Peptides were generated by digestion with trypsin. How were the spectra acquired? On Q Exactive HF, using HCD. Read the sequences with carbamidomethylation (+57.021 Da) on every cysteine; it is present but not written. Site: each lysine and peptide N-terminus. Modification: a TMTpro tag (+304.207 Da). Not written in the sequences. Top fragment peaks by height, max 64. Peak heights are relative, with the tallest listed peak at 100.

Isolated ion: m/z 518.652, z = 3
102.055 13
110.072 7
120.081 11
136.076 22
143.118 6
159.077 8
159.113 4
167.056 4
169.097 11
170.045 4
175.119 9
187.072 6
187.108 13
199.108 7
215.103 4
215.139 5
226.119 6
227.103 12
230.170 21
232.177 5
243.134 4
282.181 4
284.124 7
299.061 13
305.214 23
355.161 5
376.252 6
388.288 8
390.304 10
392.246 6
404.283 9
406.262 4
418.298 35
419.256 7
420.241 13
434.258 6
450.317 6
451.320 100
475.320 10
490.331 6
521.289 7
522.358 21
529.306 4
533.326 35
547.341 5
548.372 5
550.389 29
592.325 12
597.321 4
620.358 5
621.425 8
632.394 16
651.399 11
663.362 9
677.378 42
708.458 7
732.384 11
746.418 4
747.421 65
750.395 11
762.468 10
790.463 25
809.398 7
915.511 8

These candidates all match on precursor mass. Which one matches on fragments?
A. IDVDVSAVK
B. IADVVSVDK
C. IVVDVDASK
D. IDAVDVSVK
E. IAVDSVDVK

Pick A, IDVDVSAVK. Number of matched b and y ions: 8 for A, 2 for B, 2 for C, 4 for D and 4 for E.

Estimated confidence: 99%
Assignments: 451.320 y1, 550.389 y2, 621.425 y3, 708.458 y4, 418.298 b1, 533.326 b2, 632.394 b3, 747.421 b4, 915.511 b6-H2O, 390.304 a1, 305.214 cleaved tag